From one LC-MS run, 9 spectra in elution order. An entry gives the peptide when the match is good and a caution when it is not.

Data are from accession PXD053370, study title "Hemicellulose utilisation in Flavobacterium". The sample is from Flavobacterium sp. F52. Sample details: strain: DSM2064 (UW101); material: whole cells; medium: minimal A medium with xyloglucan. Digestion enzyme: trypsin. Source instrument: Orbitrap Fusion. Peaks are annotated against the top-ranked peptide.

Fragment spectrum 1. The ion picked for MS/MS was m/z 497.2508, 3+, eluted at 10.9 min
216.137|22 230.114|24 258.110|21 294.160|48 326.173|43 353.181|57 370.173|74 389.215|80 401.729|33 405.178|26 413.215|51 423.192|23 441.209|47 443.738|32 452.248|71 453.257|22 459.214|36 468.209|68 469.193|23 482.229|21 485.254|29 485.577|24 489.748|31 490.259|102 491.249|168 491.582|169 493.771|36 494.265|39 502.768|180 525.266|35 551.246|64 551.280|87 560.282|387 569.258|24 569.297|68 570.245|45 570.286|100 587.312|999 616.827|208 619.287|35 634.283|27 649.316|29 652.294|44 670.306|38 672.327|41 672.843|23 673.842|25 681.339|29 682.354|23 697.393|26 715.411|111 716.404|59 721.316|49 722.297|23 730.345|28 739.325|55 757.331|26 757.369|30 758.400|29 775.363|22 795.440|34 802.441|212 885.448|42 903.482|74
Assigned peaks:
389.215 → y4
490.259 → y5 +T
587.312 → y6 +P
294.160 → y6 2+
715.411 → y7 +K
802.441 → y8 +S
401.729 → y8 2+
903.482 → y9 +T
452.248 → y9 2+
502.768 → y10 2+ +T
560.282 → y11 2+ +D
616.827 → y12 2+ +I
681.339 → y13 2+ +E
258.110 → b2 +QE
551.280 → b10 2+
672.327 → b13 2+ +GNA
569.297 → y6-H2O
570.286 → y6-NH3
697.393 → y7-H2O
443.738 → y9-NH3 2+
493.771 → y10-H2O 2+
494.265 → y10-NH3 2+
672.843 → y13-NH3 2+
353.181 → b3-H2O
468.209 → b4-H2O
469.193 → b4-NH3
569.258 → b5-H2O
570.245 → b5-NH3
670.306 → b6-H2O
757.331 → b7-H2O
885.448 → b8-H2O
230.114 → a2
491.249 → precursor-H2O 3+
491.582 → precursor-NH3 3+
370.173 → internal-PTGN
441.209 → internal-PTGNA
Candidates, best first:
  QEIDTTSKPTGNAK (secure)
Modifications: none | Explained intensity: 80% | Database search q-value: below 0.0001

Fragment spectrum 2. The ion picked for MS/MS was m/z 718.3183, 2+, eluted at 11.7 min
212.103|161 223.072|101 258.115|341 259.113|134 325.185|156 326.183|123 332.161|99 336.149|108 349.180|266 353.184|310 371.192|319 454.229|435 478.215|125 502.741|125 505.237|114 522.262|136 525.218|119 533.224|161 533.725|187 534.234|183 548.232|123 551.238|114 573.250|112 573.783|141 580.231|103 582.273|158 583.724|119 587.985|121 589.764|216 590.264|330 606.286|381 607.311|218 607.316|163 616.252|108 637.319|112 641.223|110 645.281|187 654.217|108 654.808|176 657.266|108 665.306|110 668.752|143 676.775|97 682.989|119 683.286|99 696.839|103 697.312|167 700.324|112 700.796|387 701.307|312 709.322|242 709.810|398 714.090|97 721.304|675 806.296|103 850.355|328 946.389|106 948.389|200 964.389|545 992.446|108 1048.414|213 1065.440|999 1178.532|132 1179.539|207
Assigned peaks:
349.180 → y3 +SSR
606.286 → y5 +QE
721.304 → y6 +D
850.355 → y7 +E
964.389 → y8 +N
1065.440 → y9 +T
533.224 → y9 2+
1178.532 → y10 +I
589.764 → y10 2+
371.192 → b3 +EQI
332.161 → y3-NH3
946.389 → y8-H2O
1048.414 → y9-NH3
645.281 → y11-NH3 2+
353.184 → b3-H2O
454.229 → b4-H2O
697.312 → b6-H2O
709.322 → precursor-H2O 2+
709.810 → precursor-NH3 2+
533.725 → y9 2+ isotope
Candidates, best first:
  EQITNEDQESSR (secure)
Modifications: none | Explained intensity: 49% | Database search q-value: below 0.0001

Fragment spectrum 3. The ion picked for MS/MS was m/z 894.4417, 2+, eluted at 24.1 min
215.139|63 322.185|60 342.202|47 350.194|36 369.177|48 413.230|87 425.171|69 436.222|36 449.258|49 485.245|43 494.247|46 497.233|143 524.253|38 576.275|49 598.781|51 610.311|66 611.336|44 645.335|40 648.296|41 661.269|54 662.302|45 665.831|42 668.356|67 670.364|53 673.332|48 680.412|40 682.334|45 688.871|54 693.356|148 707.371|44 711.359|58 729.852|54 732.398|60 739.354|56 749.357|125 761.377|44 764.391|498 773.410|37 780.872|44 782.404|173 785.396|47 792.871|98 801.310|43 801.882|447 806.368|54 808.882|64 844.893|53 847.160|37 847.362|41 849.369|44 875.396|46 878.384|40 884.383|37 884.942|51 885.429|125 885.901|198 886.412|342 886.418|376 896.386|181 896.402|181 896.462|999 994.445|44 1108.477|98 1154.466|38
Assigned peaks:
322.185 → y2 +FR
524.253 → y4 +SD
847.362 → y7 +DAH
994.445 → y8 +F
1108.477 → y9 +N
801.882 → y14 2+
680.412 → b7
792.871 → y14-H2O 2+
885.429 → precursor-H2O 2+
Candidates, best first:
  GKPVNAINFDAHSDFR (outside chance)
  GKPINAVNFDAHSDFR (outside chance)

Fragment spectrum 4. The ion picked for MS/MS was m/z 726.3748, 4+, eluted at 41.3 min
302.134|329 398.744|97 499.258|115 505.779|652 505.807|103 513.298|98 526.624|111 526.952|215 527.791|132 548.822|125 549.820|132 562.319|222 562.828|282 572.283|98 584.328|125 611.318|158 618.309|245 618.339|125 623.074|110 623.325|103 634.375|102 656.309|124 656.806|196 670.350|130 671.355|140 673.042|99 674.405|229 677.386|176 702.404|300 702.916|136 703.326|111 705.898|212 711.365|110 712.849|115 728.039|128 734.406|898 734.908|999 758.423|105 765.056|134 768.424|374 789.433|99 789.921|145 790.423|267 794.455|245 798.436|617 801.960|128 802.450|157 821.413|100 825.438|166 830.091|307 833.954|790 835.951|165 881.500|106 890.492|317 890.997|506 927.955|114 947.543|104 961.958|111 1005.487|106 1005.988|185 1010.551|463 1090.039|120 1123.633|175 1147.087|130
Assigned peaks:
656.309 → y10 2+
712.849 → y11 2+ +I
1090.039 → y19 2+
830.091 → y22 3+ +PVL
302.134 → b3 +SDV
656.806 → y10 2+ isotope
Candidates, best first:
  SDVLPVLGIGGYAVHIPFHTTWEHEK (uncertain)

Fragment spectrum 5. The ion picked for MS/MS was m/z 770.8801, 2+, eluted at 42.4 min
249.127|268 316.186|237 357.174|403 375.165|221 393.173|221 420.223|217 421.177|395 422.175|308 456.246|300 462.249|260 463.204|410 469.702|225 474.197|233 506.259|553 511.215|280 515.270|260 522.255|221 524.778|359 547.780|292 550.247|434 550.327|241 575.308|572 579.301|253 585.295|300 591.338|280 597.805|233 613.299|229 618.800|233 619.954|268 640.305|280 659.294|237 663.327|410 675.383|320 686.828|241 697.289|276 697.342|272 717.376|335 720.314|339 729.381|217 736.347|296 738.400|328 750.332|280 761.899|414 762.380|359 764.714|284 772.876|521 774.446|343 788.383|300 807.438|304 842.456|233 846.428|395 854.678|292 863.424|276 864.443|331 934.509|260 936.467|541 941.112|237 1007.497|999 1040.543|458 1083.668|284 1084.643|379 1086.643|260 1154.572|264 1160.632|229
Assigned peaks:
575.308 → y5
936.467 → y8 +DFV
1007.497 → y9 +A
1154.572 → y10 +F
720.314 → b7
762.380 → precursor-NH3 2+
Candidates, best first:
  LADSFADFVEADLK (probable)
Modifications: none | Explained intensity: 15% | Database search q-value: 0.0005

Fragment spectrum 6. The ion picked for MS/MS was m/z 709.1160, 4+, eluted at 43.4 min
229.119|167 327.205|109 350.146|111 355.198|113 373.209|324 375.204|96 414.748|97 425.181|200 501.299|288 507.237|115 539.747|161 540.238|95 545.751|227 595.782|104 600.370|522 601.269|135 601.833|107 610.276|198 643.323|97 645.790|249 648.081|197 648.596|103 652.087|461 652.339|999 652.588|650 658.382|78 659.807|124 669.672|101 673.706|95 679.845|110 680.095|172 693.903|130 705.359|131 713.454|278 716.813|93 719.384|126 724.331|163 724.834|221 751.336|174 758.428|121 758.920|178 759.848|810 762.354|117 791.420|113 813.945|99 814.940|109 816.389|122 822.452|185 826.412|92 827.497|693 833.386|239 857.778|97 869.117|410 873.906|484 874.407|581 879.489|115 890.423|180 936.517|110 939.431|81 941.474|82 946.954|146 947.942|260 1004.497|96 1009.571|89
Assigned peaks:
373.209 → y3 +PEK
501.299 → y4 +K
600.370 → y5 +V
713.454 → y6 +L
827.497 → y7 +N
601.833 → y10 2+ +DFI
658.382 → y11 2+ +L
693.903 → y12 2+ +A
758.428 → y13 2+ +E
822.452 → y14 2+ +Q
869.117 → y22 3+
652.087 → y22 4+
229.119 → b2 +VE
595.782 → b10 2+
659.807 → b11 2+ +Q
724.331 → b12 2+ +E
759.848 → b13 2+ +A
816.389 → b14 2+ +L
873.906 → b15 2+ +D
355.198 → y3-H2O
813.945 → y14-NH3 2+
751.336 → b13-NH3 2+
327.205 → internal-NLV
350.146 → internal-PHD
375.204 → internal-FNL
652.339 → y22 4+ isotope
652.588 → y22 4+ 2nd isotope
724.834 → b12 2+ isotope
874.407 → b15 2+ isotope
Candidates, best first:
  VEPHDTHFNLQEALDFINLVKPEK (secure)
Modifications: none | Explained intensity: 64% | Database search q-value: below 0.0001

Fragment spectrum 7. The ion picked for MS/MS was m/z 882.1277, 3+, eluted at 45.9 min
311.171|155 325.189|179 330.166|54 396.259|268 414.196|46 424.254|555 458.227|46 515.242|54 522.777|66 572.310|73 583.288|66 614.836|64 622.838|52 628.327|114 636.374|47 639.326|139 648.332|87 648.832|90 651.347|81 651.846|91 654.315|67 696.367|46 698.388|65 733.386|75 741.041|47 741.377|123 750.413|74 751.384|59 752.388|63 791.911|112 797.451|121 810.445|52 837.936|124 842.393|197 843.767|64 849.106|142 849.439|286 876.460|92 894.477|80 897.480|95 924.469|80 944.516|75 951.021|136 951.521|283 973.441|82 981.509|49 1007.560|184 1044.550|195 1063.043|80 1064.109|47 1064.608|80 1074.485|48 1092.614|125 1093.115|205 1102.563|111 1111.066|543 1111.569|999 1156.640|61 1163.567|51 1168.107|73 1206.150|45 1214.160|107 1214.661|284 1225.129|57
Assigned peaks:
636.374 → y5
750.413 → y6 +N
897.480 → y7 +F
1044.550 → y8 +F
522.777 → y8 2+
572.310 → y9 2+ +V
622.838 → y10 2+ +T
651.347 → y11 2+ +G
924.469 → y16 2+
1111.066 → y19 2+ +PYL
849.106 → y22 3+ +PNI
311.171 → b3 +VPN
424.254 → b4 +I
797.451 → b7 +PYL
944.516 → b8 +F
733.386 → y6-NH3
1102.563 → y19-NH3 2+
396.259 → a4
876.460 → precursor-NH3 3+
698.388 → internal-PNIPYL
651.846 → y11 2+ isotope
849.439 → y22 3+ isotope
1111.569 → y19 2+ isotope
Candidates, best first:
  VPNIPYLFGNLDGTVFFNDVFKK (secure)
Modifications: none | Explained intensity: 52% | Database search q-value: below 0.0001
Another precursor seems to contribute: KENFTISFINTIYTMTSASSSFR [z=3] - y6 654.315, y8 842.393, y9 973.441, y10 1074.485

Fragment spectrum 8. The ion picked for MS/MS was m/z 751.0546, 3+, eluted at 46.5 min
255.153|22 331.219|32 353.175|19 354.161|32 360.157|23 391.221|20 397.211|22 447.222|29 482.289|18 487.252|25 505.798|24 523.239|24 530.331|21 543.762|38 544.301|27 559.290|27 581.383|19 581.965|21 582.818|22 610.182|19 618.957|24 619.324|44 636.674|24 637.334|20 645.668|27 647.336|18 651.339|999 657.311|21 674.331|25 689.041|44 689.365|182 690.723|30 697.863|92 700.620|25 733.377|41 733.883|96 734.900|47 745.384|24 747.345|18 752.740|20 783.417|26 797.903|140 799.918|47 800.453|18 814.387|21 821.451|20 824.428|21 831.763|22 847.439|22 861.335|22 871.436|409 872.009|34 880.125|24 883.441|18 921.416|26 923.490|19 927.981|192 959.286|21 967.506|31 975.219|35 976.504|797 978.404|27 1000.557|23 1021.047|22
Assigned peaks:
331.219 → y2 +RR
582.818 → y9 2+
647.336 → y10 2+ +E
697.863 → y11 2+ +T
733.377 → y12 2+ +A
797.903 → y13 2+ +E
871.436 → y14 2+ +F
927.981 → y15 2+ +L
976.504 → y16 2+ +P
651.339 → y16 3+
397.211 → b4
967.506 → y16-H2O 2+
745.384 → precursor-NH3 3+
487.252 → internal-PLFE
Candidates, best first:
  ADIPLFEATEIIYESIDRR (secure)
Modifications: none | Explained intensity: 65% | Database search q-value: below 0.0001

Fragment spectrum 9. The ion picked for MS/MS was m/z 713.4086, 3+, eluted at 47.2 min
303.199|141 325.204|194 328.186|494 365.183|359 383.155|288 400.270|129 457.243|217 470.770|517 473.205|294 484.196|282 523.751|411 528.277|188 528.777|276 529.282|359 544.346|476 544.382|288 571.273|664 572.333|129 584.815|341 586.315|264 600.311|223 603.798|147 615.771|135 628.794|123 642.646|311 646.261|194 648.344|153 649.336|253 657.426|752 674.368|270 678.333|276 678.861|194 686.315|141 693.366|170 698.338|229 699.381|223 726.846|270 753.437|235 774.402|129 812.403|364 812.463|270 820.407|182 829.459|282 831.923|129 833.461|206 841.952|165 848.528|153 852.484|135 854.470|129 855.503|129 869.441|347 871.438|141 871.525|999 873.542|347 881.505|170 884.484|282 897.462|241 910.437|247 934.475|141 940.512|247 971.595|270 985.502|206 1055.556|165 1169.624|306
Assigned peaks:
303.199 → y3 +GVK
544.346 → y5 +QI
657.426 → y6 +L
871.525 → y8 +DV
812.463 → b7
940.512 → b8 +Q
1055.556 → b9 +D
Candidates, best first:
  IPFNLQVQDLVDVLQIGVK (probable)
Modifications: none | Explained intensity: 18% | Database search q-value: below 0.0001